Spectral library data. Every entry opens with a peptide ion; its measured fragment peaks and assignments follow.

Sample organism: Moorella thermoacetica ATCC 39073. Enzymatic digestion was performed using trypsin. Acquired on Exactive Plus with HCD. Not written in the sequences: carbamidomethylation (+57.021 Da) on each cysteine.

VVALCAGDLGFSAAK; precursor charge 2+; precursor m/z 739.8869
> 102.06 7
> 110.07 24
> 115.09 8
> 120.08 28 imm(F)
> 129.10 63 y1-H2O
> 130.07 6
> 130.09 10 y1-NH3
> 131.12 7
> 133.04 29 imm(C(cam))
> 136.08 46
> 141.06 4 internal SA-H2O
> 141.10 6
> 143.12 14 internal VA-CO
> 147.11 22 y1
> 155.08 5
> 157.13 23 internal AL-CO
> 158.09 5
> 159.08 4 internal SA
> 159.09 11
> 169.10 6
> 169.13 7
> 171.11 17 internal VA
> 171.15 85 a2
> 173.13 10
> 175.12 36
> 183.11 7
> 185.13 14 internal AL
> 185.16 7
> 186.12 5
> 193.10 7
> 197.13 8
> 199.11 4
> 199.14 96 b2
> 199.18 5
> 200.14 9 y2-H2O
> 201.12 14 y2-NH3
> 204.08 9 internal CA-CO
> 211.14 4
> 213.09 4
> 213.16 6
> 215.14 7
> 217.13 7
> 218.15 12 y2
> 221.06 4
> 225.16 5
> 226.12 8
> 228.13 6
> 229.09 7
> 229.12 4 internal DL
> 232.07 9 internal CA
> 240.13 6
> 242.15 5
> 245.13 7
> 246.13 5 internal LC-CO
> 249.16 5
> 254.15 10
> 258.14 4
> 270.18 100 b3
> 274.12 10 internal LC
> 284.20 12 internal VAL
> 288.20 5
> 289.19 9 y3
> 311.17 5
> 325.18 5
> 339.20 6
> 345.16 15 internal ALC
> 353.22 5
> 355.27 11 a4
> 376.22 22 y4
> 382.21 11
> 383.27 8 b4
> 404.12 7 internal CAGD
> 495.29 13
> 513.31 6
> 517.20 5
> 523.29 9 y5
> 548.75 8 y11 2+
> 580.31 30 y6
> 634.31 4
> 693.39 33 y7
> 701.32 5
> 705.35 6
> 717.37 5
> 719.32 4
> 730.86 4
> 808.43 10 y8
> 834.39 6
> 865.44 51 y9
> 934.45 6
> 936.48 57 y10
> 976.46 4
> 1033.52 6
> 1078.50 5 y11-H2O
> 1079.48 9 y11-NH3
> 1080.47 6
> 1096.51 58 y11
> 1196.55 4
> 1206.59 5
> 1209.59 17 y12
> 1280.63 29 y13
ID confidence: 99%

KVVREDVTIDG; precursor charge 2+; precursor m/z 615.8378
> 86.10 68 imm(L/I)
> 101.07 24
> 110.07 6
> 112.09 4 imm(R-NH3)
> 120.08 3
> 129.07 6
> 129.10 40
> 130.09 3
> 136.08 10
> 145.06 19
> 147.11 5
> 154.10 12
> 155.08 12
> 158.09 3
> 169.06 4
> 169.13 4
> 172.11 15
> 175.12 26
> 182.09 26
> 183.08 9
> 183.15 3
> 186.09 5
> 187.14 13
> 191.07 100 y2
> 200.10 18
> 201.12 4
> 215.14 8
> 229.12 5
> 232.14 4
> 246.18 3
> 255.14 4
> 271.14 4
> 287.15 4
> 299.17 8
> 304.15 25 y3
> 310.15 10
> 311.13 41
> 314.12 3
> 315.17 5
> 317.22 4
> 322.19 7
> 328.16 9
> 343.21 3
> 364.21 7 b6 2+
> 365.14 4
> 370.21 14
> 381.19 7
> 382.17 32
> 413.74 5 b7 2+
> 414.73 6
> 419.20 10
> 441.76 3
> 446.75 4
> 450.27 10
> 455.26 21 b8-H2O 2+
> 464.27 25 b8 2+
> 469.28 3
> 486.74 20
> 487.24 24
> 497.81 5
> 500.24 4
> 506.75 4
> 506.81 14
> 511.80 8 b9-H2O 2+
> 513.21 3
> 520.81 9 b9 2+
> 544.25 3
> 544.75 4
> 578.32 5 b10 2+
> 583.26 4
> 588.31 3
> 606.30 18
> 612.30 5
> 629.33 45
> 656.34 4
> 665.81 9
> 682.35 3
> 683.34 3
> 697.81 4
> 700.36 39
> 713.34 6
> 727.41 21 b6
> 798.49 3 a7
> 826.48 15 b7
> 831.40 27
> 871.40 5
> 883.50 14
> 899.53 7 a8
> 902.44 28
> 909.52 35 b8-H2O
> 927.53 37 b8
> 968.59 3
> 996.59 4
> 1003.51 6 y9
> 1012.62 18 a9
> 1013.43 4
> 1030.50 17
> 1040.61 17 b9
> 1101.54 4
> 1102.56 5
ID confidence: 99%

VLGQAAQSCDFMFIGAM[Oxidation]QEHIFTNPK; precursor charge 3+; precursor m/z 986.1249
> 211.14 9
> 213.16 66 b2
> 218.15 53
> 226.12 10
> 226.16 11 y2-H2O
> 228.13 18
> 233.13 24
> 244.17 59 y2
> 249.12 10
> 257.12 41 internal GQA
> 261.12 26
> 270.18 10 b3
> 277.12 10
> 287.21 21
> 299.17 45 internal LGQ
> 317.22 22
> 323.14 10
> 325.19 11
> 356.19 10
> 358.21 21 y3
> 370.21 22 internal LGQA
> 374.21 18
> 388.17 10
> 388.26 55
> 398.24 28 b4
> 424.26 11
> 459.26 23 y4
> 469.28 10 b5
> 501.34 18
> 503.23 17
> 530.25 26
> 531.23 48
> 548.26 73
> 606.33 42 y5
> 621.20 23
> 673.27 21
> 694.84 40 y12 2+
> 712.43 29
> 717.90 23
> 719.40 28 y6
> 733.30 22
> 741.32 15
> 750.34 21
> 751.36 22
> 776.44 49
> 779.37 10
> 821.37 21
> 834.37 27
> 856.47 28 y7
> 875.50 18
> 890.43 19 y15 2+
> 890.91 10
> 932.52 47
> 934.39 19
> 939.50 33
> 948.49 22
> 963.97 19 y16 2+
> 978.42 10
> 996.52 100
> 1021.48 10 y17 2+
> 1044.51 10
> 1048.46 18
> 1061.59 10
> 1073.48 25
> 1079.60 47
> 1080.58 22
> 1091.49 27
> 1101.49 26 y18 2+
> 1108.52 32
> 1113.01 17 y19-CH4SO 2+
> 1113.55 22
> 1143.58 75
> 1144.60 45
> 1145.01 24 y19 2+
> 1145.52 58
> 1177.54 20 b11
> 1196.60 21
> 1200.54 26 y20-NH3 2+
> 1208.61 20
> 1238.58 13
> 1243.60 10
> 1245.06 21
> 1248.54 26
> 1252.60 20
> 1254.58 19
> 1255.58 35
> 1260.60 24 y10
> 1272.63 37
> 1279.65 16
> 1280.59 10
> 1299.76 14
> 1324.66 62 y12-CH4SO
> 1331.64 10 y11
> 1367.61 16
> 1388.66 98 y12
> 1437.75 23 y13-CH4SO
> 1501.74 35 y13
> 1584.82 10 y14-CH4SO
> 1648.81 27 y14
> 1893.89 24
ID confidence: 90%